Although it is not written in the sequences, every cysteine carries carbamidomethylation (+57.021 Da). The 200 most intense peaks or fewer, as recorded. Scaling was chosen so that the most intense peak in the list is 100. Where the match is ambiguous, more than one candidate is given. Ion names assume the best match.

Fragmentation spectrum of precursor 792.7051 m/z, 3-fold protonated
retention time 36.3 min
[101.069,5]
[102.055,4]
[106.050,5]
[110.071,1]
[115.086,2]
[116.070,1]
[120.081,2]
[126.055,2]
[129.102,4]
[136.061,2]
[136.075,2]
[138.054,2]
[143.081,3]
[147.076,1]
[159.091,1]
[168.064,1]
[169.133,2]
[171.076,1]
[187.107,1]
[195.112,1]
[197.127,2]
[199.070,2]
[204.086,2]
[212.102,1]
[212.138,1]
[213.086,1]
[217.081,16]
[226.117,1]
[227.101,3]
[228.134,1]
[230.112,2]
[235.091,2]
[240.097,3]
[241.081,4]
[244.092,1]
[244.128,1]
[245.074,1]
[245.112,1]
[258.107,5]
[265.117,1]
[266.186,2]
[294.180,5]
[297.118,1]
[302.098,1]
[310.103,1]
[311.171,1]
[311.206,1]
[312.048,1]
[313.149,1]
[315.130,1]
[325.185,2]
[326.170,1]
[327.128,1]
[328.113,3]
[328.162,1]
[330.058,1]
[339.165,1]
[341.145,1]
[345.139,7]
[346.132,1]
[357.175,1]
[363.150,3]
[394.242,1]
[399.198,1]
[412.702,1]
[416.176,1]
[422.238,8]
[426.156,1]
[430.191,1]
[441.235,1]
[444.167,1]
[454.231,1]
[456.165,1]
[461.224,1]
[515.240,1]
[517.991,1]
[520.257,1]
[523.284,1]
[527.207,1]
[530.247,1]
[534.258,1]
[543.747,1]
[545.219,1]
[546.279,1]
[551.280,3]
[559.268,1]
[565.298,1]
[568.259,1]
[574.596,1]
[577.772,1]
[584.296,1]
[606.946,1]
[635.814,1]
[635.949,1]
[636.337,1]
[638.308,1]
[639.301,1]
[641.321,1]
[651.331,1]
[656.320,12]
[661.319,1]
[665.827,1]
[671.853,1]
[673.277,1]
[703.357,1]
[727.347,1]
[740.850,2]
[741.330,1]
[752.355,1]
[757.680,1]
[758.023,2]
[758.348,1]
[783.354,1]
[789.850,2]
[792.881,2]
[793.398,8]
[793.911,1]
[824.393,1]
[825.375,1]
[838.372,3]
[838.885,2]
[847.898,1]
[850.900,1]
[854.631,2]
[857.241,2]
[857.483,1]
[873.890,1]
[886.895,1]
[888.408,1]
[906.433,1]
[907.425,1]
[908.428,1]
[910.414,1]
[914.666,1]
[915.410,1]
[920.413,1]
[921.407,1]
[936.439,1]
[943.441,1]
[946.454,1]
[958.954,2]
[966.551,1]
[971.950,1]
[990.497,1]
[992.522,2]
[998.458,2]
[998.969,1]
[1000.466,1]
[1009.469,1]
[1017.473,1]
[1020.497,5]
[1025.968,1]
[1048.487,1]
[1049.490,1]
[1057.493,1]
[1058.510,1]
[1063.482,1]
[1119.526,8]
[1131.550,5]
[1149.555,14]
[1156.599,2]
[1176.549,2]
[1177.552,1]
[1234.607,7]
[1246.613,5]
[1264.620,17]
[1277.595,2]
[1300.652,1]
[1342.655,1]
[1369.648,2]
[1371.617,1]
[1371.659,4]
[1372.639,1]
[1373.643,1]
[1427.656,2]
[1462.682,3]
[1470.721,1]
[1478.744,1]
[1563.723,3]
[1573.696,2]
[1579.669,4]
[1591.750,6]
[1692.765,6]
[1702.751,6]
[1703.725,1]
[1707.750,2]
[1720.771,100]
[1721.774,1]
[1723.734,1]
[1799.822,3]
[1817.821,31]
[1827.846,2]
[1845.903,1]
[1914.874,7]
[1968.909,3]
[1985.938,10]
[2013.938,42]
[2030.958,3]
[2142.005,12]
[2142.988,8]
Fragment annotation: 106.050 [y1 +S], 235.091 [y2 +E], 363.150 [y3 +Q], 559.268 [y5 +PV], 656.320 [y6 +P], 143.081 [b2 +AA], 315.130 [b4 +GD], 444.167 [b5 +E], 545.219 [b6 +T], 673.277 [b8 +GA], 515.240 [b11^2+ +KVE], 1371.659 [b14 +RAD], 1591.750 [b16 +GY], 1720.771 [b17 +E], 1817.821 [b18 +P], 1914.874 [b19 +P], 2013.938 [b20 +V], 2142.005 [b21 +Q], 217.081 [y2-H2O], 345.139 [y3-H2O], 638.308 [y6-H2O], 639.301 [y6-NH3], 907.425 [y17-H2O^2+], 297.118 [b4-H2O], 426.156 [b5-H2O], 527.207 [b6-H2O], 783.354 [b9-H2O], 584.296 [b12-H2O^2+], 1702.751 [b17-H2O], 1703.725 [b17-NH3], 1799.822 [b18-H2O], 998.458 [b20-H2O^2+], 115.086 [a2], 416.176 [a5], 169.133 [int. PV-CO], 195.112 [int. PP], 197.127 [int. PV], 212.102 [int. TGA-H2O], 227.101 [int. EP], 228.134 [int. VQ], 230.112 [int. TGA], 240.097 [int. QE-H2O], 244.092 [int. AGD], 245.074 [int. DE], 258.107 [int. QE], 294.180 [int. PPV], 302.098 [int. GDE], 325.185 [int. PVQ], 339.165 [int. VQE-H2O], 357.175 [int. VQE], 422.238 [int. PPVQ], 454.231 [int. PVQE], 551.280 [int. PPVQE], 102.055 [E immonium], 136.075 [Y immonium], 1721.774 [b17 isotope]
Best match: AAGDETGAKVERADGYEPPVQES (0.85)
Mods: none | Elemental formula: C99H154N28O40 | Calculated mass: 2375.0877 Da | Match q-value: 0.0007 | Protein: Small ribosomal subunit protein eS1 (Rps3a, P97351) | Position in protein: 241-263 | Neutral mass: 2375.093 Da

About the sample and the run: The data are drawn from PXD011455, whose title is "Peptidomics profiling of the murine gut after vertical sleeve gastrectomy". Organism of origin: Mus musculus. Conditions of this sample: extract: 80% acetonitrile supernatant, HLB solid phase extraction, reduced and alkylated peptides. The analysis was done without digesting the sample with a protease. The data come from Q Exactive.